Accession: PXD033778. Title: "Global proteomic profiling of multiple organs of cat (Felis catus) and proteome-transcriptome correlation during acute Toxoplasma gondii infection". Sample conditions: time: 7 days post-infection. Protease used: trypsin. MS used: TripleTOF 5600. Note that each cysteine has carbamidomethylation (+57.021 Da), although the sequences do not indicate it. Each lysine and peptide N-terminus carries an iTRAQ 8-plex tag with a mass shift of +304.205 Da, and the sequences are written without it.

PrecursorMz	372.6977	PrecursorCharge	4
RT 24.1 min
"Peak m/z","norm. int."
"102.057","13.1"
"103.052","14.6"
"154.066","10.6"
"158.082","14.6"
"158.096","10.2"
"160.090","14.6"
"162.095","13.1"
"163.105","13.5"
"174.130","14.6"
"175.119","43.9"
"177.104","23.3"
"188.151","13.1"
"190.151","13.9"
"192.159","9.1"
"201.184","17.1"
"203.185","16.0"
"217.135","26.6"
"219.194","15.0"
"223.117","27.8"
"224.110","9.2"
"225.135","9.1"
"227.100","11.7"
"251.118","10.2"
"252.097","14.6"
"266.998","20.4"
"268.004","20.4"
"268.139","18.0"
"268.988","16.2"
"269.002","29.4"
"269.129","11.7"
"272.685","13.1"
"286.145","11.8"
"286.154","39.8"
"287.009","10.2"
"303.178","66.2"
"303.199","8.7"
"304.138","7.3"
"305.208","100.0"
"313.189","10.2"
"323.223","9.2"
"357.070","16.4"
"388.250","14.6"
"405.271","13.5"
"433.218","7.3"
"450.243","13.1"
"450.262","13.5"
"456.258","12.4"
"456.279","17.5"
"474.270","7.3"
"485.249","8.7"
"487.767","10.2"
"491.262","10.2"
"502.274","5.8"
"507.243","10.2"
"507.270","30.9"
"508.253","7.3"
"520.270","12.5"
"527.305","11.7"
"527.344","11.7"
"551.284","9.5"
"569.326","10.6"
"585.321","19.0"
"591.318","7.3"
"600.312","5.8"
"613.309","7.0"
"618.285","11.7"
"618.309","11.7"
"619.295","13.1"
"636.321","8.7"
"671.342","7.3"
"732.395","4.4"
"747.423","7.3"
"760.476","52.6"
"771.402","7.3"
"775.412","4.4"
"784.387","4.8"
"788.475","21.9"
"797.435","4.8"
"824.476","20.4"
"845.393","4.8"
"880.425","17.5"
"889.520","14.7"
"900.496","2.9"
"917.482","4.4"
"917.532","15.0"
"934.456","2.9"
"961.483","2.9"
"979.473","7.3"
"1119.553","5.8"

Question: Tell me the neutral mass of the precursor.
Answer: Neutral mass = 4 × (m/z − 1.00728) = 1486.762 Da.

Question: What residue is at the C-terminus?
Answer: Arginine, R.

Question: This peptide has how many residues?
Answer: It has 9 residues.

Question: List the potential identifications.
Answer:
  M(+15.99)RPFEGFQR, 99%

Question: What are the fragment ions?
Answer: 102.057 (E immonium); 175.119 (y1); 286.154 (y2-17); 303.178 (y2); 433.218 (y3-17); 450.243 (y3); 491.262 (b5^2); 507.270 (y4); 591.318 (b2-17); 618.309 (y5-18); 619.295 (y5-17); 636.321 (y5); 788.475 (b4-64); 880.425 (y7)

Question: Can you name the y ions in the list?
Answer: y1, y2, y3, y4, y5 and y7.

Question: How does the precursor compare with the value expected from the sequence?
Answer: Against the calculated m/z of 372.6987, the error is -2.7 ppm.

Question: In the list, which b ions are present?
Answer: b5.